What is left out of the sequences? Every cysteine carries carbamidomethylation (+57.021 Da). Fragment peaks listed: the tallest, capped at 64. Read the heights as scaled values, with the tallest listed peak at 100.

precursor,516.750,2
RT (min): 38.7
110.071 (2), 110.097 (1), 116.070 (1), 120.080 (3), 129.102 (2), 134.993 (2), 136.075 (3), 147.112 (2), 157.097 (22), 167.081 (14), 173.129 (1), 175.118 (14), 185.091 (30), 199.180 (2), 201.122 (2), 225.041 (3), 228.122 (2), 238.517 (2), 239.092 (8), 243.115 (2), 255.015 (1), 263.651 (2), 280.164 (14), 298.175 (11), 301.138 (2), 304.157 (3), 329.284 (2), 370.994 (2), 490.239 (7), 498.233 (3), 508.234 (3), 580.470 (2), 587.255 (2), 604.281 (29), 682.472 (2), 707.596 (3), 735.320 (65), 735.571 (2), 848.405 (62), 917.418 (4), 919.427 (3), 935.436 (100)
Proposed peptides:
1. PSIMNWER [0.99]
Chemical formula: C45H69N13O13S; Backbone bonds with an ion: 7 of 7; Neutral mass: 1031.485 Da; Residues the ladder does not order: none
Annotated peaks:
  157.097 a2
  167.081 b2-H2O
  173.129 internal SI-CO
  175.118 y1
  185.091 b2
  201.122 internal SI
  280.164 b3-H2O
  298.175 b3
  304.157 y2
  490.239 y3
  508.234 p-NH3++
  587.255 y4-NH3
  604.281 y4
  735.320 y5
  848.405 y6
  917.418 y7-H2O
  935.436 y7

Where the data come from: The sample comes from Homo sapiens. Fragmentation technique: HCD.